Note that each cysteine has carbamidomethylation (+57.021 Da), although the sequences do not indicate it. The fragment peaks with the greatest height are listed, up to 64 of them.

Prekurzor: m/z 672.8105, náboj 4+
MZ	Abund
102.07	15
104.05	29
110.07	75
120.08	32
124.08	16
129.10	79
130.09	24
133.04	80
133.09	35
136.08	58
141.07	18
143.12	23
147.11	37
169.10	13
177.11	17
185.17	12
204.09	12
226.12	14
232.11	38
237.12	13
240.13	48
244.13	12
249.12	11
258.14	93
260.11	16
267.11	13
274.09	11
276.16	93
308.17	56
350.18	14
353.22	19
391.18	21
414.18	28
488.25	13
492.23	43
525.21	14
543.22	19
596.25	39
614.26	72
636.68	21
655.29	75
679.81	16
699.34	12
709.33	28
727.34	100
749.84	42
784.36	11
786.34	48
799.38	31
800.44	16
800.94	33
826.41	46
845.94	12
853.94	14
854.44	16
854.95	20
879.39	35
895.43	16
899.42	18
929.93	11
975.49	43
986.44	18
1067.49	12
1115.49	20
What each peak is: none made
Leading candidate: no peptide assigned

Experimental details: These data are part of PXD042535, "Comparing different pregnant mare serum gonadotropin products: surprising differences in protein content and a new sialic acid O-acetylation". Sample species: Equus caballus. Sample details: material: pregnant mare serum gonadotropin product; product: company A. The protein sample was treated with trypsin for digestion. Instrument = Q Exactive.